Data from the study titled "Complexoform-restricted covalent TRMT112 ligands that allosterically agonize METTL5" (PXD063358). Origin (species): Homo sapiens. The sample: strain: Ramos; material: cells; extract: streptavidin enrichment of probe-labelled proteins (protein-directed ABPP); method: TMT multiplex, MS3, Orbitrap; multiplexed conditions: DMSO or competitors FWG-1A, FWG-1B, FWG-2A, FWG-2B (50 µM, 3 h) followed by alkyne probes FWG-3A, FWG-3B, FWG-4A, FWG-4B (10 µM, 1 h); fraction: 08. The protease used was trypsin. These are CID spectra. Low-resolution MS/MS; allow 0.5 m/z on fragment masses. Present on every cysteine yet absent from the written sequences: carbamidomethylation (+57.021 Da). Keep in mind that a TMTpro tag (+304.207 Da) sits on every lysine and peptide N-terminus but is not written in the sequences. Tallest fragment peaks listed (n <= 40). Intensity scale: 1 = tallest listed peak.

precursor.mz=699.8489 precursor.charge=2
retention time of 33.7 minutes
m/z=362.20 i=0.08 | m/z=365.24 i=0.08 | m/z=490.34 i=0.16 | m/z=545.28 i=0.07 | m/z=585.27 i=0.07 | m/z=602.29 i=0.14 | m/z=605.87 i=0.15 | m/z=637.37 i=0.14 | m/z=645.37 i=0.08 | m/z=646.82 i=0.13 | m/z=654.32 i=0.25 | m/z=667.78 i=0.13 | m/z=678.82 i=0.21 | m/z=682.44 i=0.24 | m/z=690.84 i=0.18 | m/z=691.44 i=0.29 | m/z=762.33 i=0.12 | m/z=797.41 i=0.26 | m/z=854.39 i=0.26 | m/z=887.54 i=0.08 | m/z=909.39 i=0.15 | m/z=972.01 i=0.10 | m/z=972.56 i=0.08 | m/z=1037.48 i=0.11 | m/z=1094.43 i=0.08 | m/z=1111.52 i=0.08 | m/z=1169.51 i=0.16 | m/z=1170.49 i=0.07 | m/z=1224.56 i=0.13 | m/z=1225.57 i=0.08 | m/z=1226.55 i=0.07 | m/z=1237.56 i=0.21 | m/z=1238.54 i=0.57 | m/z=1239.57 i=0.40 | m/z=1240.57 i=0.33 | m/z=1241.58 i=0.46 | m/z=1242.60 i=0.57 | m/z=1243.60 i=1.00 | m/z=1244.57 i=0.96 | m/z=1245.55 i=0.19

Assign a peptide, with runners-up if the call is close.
{"GQFCGPCLR": 0.99}

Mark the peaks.
854.39 [b5+]; 797.41 [b4+]; 690.84 [parent-H2O++]; 490.34 [b2+]; 909.39 [y7+]; 637.37 [b3+]; 602.29 [y5+]; 1224.56 [b8+]; 762.33 [y6+]; 1037.48 [y8+]; 1094.43 [b7-NH3+]; 1111.52 [b7+]; 362.20 [b1+]; 1225.57 [b8+ iso1]; 585.27 [y5-NH3+]; 545.28 [y4+]